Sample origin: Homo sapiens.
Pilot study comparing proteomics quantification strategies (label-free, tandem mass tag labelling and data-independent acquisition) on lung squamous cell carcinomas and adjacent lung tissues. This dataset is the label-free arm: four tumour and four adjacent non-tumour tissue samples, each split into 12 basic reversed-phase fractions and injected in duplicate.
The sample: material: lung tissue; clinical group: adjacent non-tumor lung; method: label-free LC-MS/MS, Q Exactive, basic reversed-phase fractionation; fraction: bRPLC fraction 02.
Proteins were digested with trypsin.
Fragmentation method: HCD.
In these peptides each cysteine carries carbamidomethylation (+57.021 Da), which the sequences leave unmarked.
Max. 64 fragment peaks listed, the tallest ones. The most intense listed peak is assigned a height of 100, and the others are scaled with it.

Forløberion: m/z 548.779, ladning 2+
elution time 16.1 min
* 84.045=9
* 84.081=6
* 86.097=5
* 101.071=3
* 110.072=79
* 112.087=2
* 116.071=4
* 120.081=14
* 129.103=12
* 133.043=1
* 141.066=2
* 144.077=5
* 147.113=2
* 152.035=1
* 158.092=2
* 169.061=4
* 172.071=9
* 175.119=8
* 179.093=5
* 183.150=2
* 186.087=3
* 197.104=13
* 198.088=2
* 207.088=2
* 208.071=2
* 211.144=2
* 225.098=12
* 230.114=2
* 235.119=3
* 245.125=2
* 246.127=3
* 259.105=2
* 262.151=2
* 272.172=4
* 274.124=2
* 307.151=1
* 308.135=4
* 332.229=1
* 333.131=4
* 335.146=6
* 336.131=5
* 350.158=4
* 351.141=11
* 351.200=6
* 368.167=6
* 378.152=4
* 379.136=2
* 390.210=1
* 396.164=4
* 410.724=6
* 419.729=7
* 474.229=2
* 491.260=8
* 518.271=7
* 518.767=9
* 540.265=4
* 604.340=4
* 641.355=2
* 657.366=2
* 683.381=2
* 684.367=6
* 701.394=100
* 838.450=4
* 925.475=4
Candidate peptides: {"[Carbamyl]-QSHPLTQSR": "confident, 99%"}
Modifications: carbamylation on the N-terminus
Formula: C44H73N17O16
Calculated monoisotopic mass: 1095.5421 Da
Explained intensity: 73%
Backbone bonds with an ion: 8 of 8
Source protein: Tensin-1 (TNS1, Q9HBL0)
Residues: 880-888
Protein's organism: Homo sapiens
Precursor neutral mass: 1095.543 Da
Annotation:
* 84.045=9 [immonium Q-NH3]
* 84.081=6 [unknown]
* 86.097=5 [immonium L/I]
* 101.071=3 [immonium Q]
* 110.072=79 [immonium H]
* 112.087=2 [immonium R-NH3]
* 116.071=4 [unknown]
* 120.081=14 [unknown]
* 129.103=12 [unknown]
* 133.043=1 [unknown]
* 141.066=2 [unknown]
* 144.077=5 [a1]
* 147.113=2 [unknown]
* 152.035=1 [unknown]
* 158.092=2 [y1-NH3]
* 169.061=4 [unknown]
* 172.071=9 [b1]
* 175.119=8 [y1]
* 179.093=5 [unknown]
* 183.150=2 [internal-PL-CO]
* 186.087=3 [unknown]
* 197.104=13 [internal-SH-CO]
* 198.088=2 [unknown]
* 207.088=2 [internal-SH-H2O]
* 208.071=2 [unknown]
* 211.144=2 [internal-PL]
* 225.098=12 [internal-SH]
* 230.114=2 [internal-TQ]
* 235.119=3 [internal-HP]
* 245.125=2 [y2-NH3]
* 246.127=3 [unknown]
* 259.105=2 [b2]
* 262.151=2 [y2]
* 272.172=4 [unknown]
* 274.124=2 [unknown]
* 307.151=1 [unknown]
* 308.135=4 [unknown]
* 332.229=1 [unknown]
* 333.131=4 [unknown]
* 335.146=6 [unknown]
* 336.131=5 [unknown]
* 350.158=4 [unknown]
* 351.141=11 [unknown]
* 351.200=6 [y6(2+)]
* 368.167=6 [a3]
* 378.152=4 [b3-H2O]
* 379.136=2 [b3-NH3]
* 390.210=1 [y3]
* 396.164=4 [b3]
* 410.724=6 [y7-H2O(2+)]
* 419.729=7 [y7(2+)]
* 474.229=2 [y4-NH3]
* 491.260=8 [y4]
* 518.271=7 [unknown]
* 518.767=9 [unknown]
* 540.265=4 [prec-NH3(2+)]
* 604.340=4 [y5]
* 641.355=2 [unknown]
* 657.366=2 [unknown]
* 683.381=2 [y6-H2O]
* 684.367=6 [y6-NH3]
* 701.394=100 [y6]
* 838.450=4 [y7]
* 925.475=4 [y8]